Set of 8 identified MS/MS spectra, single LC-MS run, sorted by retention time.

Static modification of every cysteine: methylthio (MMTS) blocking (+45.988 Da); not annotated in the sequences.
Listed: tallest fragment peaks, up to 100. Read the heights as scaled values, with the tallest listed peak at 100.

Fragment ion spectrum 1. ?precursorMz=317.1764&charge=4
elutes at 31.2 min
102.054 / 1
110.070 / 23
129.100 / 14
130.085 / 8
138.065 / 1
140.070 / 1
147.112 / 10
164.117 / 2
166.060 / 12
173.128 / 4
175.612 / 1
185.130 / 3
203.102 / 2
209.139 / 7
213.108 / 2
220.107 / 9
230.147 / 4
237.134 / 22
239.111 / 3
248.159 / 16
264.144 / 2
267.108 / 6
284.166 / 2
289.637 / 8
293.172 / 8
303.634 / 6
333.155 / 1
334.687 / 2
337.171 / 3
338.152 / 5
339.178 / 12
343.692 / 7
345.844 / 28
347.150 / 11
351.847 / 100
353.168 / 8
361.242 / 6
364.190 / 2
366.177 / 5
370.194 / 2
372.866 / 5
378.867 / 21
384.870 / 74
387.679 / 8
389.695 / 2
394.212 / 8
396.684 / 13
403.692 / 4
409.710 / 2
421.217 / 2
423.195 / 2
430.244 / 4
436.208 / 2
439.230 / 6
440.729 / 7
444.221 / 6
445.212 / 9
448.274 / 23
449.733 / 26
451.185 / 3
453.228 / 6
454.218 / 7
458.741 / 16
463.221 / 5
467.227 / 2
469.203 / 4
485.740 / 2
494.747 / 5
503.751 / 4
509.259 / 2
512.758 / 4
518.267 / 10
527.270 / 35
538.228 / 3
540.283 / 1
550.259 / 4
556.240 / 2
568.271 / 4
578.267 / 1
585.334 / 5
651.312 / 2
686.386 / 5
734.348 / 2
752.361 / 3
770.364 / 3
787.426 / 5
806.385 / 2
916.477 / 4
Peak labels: 147.112 is y1 +K | 248.159 is y2 +T | 361.242 is y3 +L | 448.274 is y4 +S | 585.334 is y5 +H | 293.172 is y5^2 | 686.386 is y6 +T | 343.692 is y6^2 | 787.426 is y7 +T | 394.212 is y7^2 | 916.477 is y8 +E | 458.741 is y8^2 | 527.270 is y9^2 +H | 351.847 is y9^3 | 384.870 is y10^3 +V | 175.612 is b3^2 +IVH | 409.710 is b7^2 | 453.228 is b8^2 +S | 129.100 is y1-H2O | 130.085 is y1-NH3 | 230.147 is y2-H2O | 284.166 is y5-H2O^2 | 334.687 is y6-H2O^2 | 449.733 is y8-H2O^2 | 518.267 is y9-H2O^2 | 444.221 is b8-H2O^2 | 203.102 is int TT | 209.139 is int VH-CO | 237.134 is int VH | 239.111 is int TH | 267.108 is int HE | 366.177 is int VHE | 439.230 is int THSL | 469.203 is int HETT | 102.054 is imm E | 110.070 is imm H
Call: IVHETTHSLTK, secure, 99%

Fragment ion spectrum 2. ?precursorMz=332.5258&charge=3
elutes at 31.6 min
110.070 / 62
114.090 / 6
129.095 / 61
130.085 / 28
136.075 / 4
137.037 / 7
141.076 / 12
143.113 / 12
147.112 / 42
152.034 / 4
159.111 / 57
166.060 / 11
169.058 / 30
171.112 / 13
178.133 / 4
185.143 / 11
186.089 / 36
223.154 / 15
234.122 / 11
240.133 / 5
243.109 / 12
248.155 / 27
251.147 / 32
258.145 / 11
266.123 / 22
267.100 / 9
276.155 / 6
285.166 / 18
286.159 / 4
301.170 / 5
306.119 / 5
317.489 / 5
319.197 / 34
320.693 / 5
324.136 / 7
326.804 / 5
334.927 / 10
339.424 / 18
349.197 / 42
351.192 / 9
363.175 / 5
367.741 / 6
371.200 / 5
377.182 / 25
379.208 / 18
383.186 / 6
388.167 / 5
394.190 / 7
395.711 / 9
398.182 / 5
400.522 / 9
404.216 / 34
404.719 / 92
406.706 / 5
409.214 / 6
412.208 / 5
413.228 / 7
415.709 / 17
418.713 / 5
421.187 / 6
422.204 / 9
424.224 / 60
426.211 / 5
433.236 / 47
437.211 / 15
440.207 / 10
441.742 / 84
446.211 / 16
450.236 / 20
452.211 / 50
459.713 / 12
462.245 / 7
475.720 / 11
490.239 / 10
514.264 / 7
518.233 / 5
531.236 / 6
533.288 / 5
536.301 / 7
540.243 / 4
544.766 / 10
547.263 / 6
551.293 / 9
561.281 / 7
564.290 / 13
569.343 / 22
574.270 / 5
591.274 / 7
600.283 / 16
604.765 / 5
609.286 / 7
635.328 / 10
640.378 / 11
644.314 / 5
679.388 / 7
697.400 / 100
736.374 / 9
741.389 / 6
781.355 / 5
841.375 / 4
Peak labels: 147.112 is y1 +K | 319.197 is y3 +AT | 569.343 is y5 +HI | 640.378 is y6 +A | 320.693 is y6^2 | 697.400 is y7 +G | 349.197 is y7^2 | 413.228 is y8^2 +Q | 441.742 is y9^2 +G | 171.112 is b2 +IG | 564.290 is b6 | 130.085 is y1-NH3 | 679.388 is y7-H2O | 404.719 is y8-NH3^2 | 433.236 is y9-NH3^2 | 409.214 is b5-H2O | 547.263 is b6-NH3 | 243.109 is int GQG | 266.123 is int GAH | 379.208 is int GAHI | 110.070 is imm H
Call: IGQGAHIATK, secure, 99%

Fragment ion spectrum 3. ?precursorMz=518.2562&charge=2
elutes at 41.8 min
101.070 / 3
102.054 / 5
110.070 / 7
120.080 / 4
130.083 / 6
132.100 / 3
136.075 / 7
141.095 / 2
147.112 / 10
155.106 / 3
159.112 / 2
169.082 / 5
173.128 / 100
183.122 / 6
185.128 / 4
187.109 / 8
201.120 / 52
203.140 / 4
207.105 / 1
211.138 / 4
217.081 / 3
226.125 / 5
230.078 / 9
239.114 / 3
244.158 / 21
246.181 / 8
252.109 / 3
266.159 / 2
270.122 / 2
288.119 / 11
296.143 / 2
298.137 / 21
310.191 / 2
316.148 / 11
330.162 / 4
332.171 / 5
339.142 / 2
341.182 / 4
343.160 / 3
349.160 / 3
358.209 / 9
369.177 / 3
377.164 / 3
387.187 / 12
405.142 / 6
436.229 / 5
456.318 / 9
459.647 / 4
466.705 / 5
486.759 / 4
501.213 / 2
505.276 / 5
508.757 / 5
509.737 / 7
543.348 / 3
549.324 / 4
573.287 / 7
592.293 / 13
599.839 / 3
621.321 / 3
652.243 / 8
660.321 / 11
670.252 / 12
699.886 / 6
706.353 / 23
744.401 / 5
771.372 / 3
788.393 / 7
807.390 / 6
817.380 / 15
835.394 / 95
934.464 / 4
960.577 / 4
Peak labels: 147.112 is y1 +K | 358.209 is y3 +NP | 505.276 is y4 +F | 706.353 is y6 +NS | 835.394 is y7 +E | 934.464 is y8 +V | 201.120 is b2 +TV | 330.162 is b3 +E | 341.182 is y3-NH3 | 817.380 is y7-H2O | 173.128 is a2 | 509.737 is p-NH3^2 | 343.160 is int VEN | 102.054 is imm E | 120.080 is imm F
Call: TVENSFNPK, probable, 90%

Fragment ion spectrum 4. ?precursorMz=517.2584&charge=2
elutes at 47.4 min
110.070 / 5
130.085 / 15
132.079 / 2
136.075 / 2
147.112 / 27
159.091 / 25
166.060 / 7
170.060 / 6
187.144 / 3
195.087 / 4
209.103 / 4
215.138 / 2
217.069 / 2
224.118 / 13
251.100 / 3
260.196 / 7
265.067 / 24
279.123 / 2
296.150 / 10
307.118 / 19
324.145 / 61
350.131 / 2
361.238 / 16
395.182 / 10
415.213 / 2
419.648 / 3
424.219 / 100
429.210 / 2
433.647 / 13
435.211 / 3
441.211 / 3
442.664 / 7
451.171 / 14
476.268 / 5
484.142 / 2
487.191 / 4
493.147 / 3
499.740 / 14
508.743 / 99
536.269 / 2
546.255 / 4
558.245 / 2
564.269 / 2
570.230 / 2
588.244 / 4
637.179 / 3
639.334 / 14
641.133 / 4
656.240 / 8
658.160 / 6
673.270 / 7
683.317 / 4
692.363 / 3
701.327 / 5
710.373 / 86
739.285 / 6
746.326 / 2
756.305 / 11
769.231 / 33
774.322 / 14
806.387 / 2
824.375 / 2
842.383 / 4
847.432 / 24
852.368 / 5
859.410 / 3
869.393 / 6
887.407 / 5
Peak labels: 147.112 is y1 +K | 260.196 is y2 +I | 361.238 is y3 +T | 476.268 is y4 +D | 639.334 is y5 +Y | 710.373 is y6 +A | 847.432 is y7 +H | 424.219 is y7^2 | 324.145 is b2 +WH | 395.182 is b3 +A | 558.245 is b4 +Y | 673.270 is b5 +D | 774.322 is b6 +T | 887.407 is b7 +I | 130.085 is y1-NH3 | 692.363 is y6-H2O | 415.213 is y7-H2O^2 | 756.305 is b6-H2O | 869.393 is b7-H2O | 296.150 is a2 | 746.326 is a6 | 859.410 is a7 | 508.743 is p-NH3^2 | 187.144 is int TI-CO | 209.103 is int HA | 215.138 is int TI | 487.191 is int HAYD | 110.070 is imm H | 136.075 is imm Y | 159.091 is imm W
Call: WHAYDTIK, secure, 99%

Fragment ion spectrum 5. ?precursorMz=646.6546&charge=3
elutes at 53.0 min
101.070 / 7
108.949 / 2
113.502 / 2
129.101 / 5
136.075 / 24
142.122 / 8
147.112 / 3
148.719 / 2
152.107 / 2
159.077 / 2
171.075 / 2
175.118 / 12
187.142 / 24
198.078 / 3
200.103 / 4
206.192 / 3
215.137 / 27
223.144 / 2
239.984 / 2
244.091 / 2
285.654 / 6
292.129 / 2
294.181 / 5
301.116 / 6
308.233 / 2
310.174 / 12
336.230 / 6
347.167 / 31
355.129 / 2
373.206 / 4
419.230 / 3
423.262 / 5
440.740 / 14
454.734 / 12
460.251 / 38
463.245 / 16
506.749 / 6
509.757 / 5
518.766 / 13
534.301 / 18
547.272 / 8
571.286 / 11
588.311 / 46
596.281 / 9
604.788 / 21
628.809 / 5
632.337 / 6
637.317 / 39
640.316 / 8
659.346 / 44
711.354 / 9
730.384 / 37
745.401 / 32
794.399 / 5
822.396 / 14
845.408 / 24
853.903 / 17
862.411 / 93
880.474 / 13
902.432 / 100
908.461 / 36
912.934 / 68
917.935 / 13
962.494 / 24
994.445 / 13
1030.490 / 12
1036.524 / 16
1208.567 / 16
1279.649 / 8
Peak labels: 175.118 is y1 +R | 347.167 is y3 +GD | 460.251 is y4 +I | 588.311 is y5 +Q | 659.346 is y6 +A | 730.384 is y7 +A | 845.408 is y8 +D | 902.432 is y9 +G | 1030.490 is y10 +Q | 862.411 is y15^2 | 912.934 is y16^2 +T | 215.137 is b2 +LT | 534.301 is b4 +YR | 745.401 is b6 +PN | 373.206 is b6^2 | 908.461 is b7 +Y | 454.734 is b7^2 | 1036.524 is b8 +Q | 518.766 is b8^2 | 547.272 is b9^2 +G | 1208.567 is b10 +D | 604.788 is b10^2 | 571.286 is y5-NH3 | 285.654 is y5-H2O^2 | 506.749 is y10-H2O^2 | 853.903 is y15-NH3^2 | 509.757 is b8-H2O^2 | 187.142 is a2 | 200.103 is int AQ | 244.091 is int GDA | 292.129 is int YQ | 301.116 is int QGD | 101.070 is imm Q | 136.075 is imm Y
Call: LTYRPNYQGDAAQIGDR, secure, 99%

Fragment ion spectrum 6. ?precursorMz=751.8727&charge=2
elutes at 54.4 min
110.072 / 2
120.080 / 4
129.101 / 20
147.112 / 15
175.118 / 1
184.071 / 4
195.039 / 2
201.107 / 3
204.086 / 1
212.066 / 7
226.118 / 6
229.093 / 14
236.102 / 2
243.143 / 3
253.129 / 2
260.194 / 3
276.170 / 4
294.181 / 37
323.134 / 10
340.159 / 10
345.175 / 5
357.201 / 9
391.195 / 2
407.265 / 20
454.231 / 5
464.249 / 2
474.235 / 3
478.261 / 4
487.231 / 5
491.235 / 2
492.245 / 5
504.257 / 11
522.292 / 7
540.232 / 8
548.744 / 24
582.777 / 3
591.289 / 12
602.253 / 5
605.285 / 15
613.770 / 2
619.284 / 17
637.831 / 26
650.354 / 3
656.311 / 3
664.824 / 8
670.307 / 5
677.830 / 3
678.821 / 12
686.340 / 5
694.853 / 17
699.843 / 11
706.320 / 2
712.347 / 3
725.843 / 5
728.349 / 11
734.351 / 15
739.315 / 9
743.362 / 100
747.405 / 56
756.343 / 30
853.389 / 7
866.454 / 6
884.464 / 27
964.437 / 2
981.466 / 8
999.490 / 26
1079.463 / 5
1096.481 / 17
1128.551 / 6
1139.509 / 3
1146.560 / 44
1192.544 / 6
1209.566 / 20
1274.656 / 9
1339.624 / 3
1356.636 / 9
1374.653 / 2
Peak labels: 147.112 is y1 +K | 294.181 is y2 +F | 407.265 is y3 +I | 522.292 is y4 +D | 650.354 is y5 +Q | 747.405 is y6 +P | 884.464 is y7 +H | 999.490 is y8 +D | 1146.560 is y9 +F | 1274.656 is y10 +K | 637.831 is y10^2 | 694.853 is y11^2 +N | 229.093 is b2 +NN | 504.257 is b4 +KF | 619.284 is b5 +D | 756.343 is b6 +H | 853.389 is b7 +P | 491.235 is b8^2 +Q | 1096.481 is b9 +D | 548.744 is b9^2 | 1209.566 is b10 +I | 605.285 is b10^2 | 1356.636 is b11 +F | 678.821 is b11^2 | 129.101 is y1-H2O | 276.170 is y2-H2O | 866.454 is y7-H2O | 1128.551 is y9-H2O | 686.340 is y11-NH3^2 | 212.066 is b2-NH3 | 340.159 is b3-NH3 | 487.231 is b4-NH3 | 602.253 is b5-NH3 | 739.315 is b6-NH3 | 964.437 is b8-NH3 | 1079.463 is b9-NH3 | 540.232 is b9-NH3^2 | 1192.544 is b10-NH3 | 670.307 is b11-NH3^2 | 591.289 is a5 | 728.349 is a6 | 743.362 is p-NH3^2 | 226.118 is int PQ | 243.143 is int NK | 391.195 is int KFD | 454.231 is int PQDI | 110.072 is imm H | 120.080 is imm F
Call: NNKFDHPQDIFK, secure, 99%

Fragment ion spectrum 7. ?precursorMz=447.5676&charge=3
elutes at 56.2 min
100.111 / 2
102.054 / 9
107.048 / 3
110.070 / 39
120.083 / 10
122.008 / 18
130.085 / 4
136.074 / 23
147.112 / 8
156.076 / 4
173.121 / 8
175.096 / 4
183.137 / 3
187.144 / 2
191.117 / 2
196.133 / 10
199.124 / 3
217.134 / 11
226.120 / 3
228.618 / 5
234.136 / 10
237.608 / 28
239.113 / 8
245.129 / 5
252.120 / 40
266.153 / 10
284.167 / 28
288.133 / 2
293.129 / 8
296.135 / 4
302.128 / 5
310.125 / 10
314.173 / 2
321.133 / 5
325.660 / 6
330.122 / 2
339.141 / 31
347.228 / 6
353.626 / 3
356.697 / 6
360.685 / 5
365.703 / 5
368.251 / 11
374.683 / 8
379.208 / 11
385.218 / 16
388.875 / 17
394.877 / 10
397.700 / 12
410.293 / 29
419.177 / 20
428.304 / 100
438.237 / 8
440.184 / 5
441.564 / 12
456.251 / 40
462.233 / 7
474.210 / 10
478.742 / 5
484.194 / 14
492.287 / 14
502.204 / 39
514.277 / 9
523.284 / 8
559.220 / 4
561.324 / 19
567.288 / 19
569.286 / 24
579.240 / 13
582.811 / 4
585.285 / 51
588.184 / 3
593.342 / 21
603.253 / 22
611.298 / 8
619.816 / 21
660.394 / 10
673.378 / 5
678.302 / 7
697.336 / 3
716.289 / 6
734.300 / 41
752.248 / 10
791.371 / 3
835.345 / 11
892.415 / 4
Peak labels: 379.208 is y3 +FGR | 492.287 is y4 +L | 593.342 is y5 +T | 365.703 is y6^2 +H | 523.284 is y9^2 +AML | 394.877 is y10^3 +H | 296.135 is b3 +TGH | 611.298 is b6 +AML | 374.683 is b7^2 +H | 356.697 is y6-H2O^2 | 514.277 is y9-H2O^2 | 582.811 is y10-H2O^2 | 441.564 is p-H2O^3 | 110.070 is imm H | 120.083 is imm F
Call: TGHAMLHTLFGR, probable, 90%

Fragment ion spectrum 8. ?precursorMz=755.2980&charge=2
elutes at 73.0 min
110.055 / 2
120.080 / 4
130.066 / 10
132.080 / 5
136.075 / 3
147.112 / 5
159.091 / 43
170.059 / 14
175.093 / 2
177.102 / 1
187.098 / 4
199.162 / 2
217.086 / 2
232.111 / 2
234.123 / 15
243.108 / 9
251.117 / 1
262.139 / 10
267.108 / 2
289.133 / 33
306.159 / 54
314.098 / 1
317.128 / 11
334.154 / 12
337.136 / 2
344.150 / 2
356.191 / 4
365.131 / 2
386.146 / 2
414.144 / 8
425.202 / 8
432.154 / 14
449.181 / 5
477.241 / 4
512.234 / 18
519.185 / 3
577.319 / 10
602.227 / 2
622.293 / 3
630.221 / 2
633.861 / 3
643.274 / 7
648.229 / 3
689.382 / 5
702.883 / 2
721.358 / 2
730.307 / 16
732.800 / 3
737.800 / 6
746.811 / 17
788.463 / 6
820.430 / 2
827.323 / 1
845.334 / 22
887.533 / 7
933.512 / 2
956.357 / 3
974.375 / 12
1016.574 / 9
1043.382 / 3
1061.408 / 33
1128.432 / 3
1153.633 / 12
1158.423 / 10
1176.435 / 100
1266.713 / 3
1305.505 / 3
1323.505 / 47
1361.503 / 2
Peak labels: 147.112 is y1 +K | 262.139 is y2 +D | 425.202 is y3 +Y | 512.234 is y4 +S | 643.274 is y5 +M | 730.307 is y6 +S | 845.334 is y7 +D | 974.375 is y8 +E | 1061.408 is y9 +S | 1176.435 is y10 +D | 1323.505 is y11 +F | 334.154 is b2 +WF | 449.181 is b3 +D | 827.323 is y7-H2O | 956.357 is y8-H2O | 1158.423 is y10-H2O | 306.159 is a2 | 120.080 is imm F | 136.075 is imm Y | 159.091 is imm W
Call: WFDSEDSMSYDK, secure, 99%

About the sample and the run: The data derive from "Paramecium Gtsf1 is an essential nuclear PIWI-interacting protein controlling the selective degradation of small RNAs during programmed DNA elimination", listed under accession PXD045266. The sample was sourced from Paramecium triaurelia. Digest: trypsin. What were the spectra measured on? LTQ Orbitrap Elite.